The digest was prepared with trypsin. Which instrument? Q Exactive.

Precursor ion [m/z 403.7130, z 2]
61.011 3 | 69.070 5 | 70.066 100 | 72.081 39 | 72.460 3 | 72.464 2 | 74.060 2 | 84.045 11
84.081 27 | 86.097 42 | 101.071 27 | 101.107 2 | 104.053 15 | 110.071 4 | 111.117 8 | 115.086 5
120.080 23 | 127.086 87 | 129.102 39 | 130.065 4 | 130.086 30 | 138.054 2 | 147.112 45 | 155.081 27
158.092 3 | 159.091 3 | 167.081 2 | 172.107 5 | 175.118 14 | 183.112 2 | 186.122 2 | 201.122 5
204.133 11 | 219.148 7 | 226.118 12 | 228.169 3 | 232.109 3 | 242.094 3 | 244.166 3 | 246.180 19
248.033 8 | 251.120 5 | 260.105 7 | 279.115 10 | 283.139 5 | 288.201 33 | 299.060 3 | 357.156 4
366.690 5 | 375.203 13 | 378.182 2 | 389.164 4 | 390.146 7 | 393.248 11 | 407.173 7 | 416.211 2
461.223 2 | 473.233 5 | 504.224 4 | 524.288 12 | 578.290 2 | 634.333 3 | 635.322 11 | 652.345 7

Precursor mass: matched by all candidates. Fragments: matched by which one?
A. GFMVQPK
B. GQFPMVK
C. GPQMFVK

The answer is C. Ion matches (b and y): 3 for A, 3 for B and 8 for C.

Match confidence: 99%
Marked peaks:
70.07: imm P
72.08: imm V
84.05: imm Q-NH3
84.08: imm K-NH3
101.07: imm Q
101.11: imm K
104.05: imm M
120.08: imm F
127.09: a(2)
129.10: y(1)-H2O
130.09: y(1)-NH3
147.11: y(1)
155.08: b(2)
226.12: int(PQ)
228.17: y(2)-H2O
232.11: int(QM-CO)
246.18: y(2)
251.12: int(MF-CO)
260.11: int(QM)
279.12: int(MF)
283.14: b(3)
357.16: int(PQM)
366.69: y(6)-NH3²⁺
375.20: y(6)²⁺
378.18: int(MFV)
393.25: y(3)
407.17: int(QMF)
504.22: int(PQMF)
524.29: y(4)
635.32: y(5)-NH3
652.35: y(5)